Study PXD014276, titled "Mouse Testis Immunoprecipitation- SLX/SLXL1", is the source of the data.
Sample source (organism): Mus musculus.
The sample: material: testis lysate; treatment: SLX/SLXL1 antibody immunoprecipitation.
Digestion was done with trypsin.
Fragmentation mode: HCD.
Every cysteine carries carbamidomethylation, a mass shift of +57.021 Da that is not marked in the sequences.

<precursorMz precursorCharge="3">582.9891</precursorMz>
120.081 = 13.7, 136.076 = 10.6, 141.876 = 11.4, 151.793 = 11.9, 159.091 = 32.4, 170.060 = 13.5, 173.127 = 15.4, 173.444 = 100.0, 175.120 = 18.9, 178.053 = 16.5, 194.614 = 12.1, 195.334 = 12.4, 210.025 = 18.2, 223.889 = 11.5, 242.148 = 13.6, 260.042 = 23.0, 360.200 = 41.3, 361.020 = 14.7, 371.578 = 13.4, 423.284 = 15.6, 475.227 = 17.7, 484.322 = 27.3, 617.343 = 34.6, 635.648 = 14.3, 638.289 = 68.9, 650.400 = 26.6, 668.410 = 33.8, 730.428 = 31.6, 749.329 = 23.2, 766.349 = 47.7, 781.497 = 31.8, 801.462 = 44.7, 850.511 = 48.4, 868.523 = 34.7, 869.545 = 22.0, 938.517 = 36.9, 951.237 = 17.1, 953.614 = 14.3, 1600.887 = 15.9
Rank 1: RLTLPSLSLQYDGAGR (prob. 99%)
PTMs: none
Chemical formula: C76H127N23O24
Monoisotopic mass: 1745.9424 Da
Backbone bonds with an ion: 9 of 15
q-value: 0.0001
Measured neutral mass: 1745.945 Da
Matched peaks: 638.289: y6, 850.511: b8-H2O, 766.349: y7, 360.200: y4, 868.523: b8, 668.410: b6, 781.497: b7, 484.322: b4, 650.400: b6-H2O, 749.329: y7-NH3, 175.120: y1, 475.227: y5, 242.148: internal LQ, 136.076: imm Y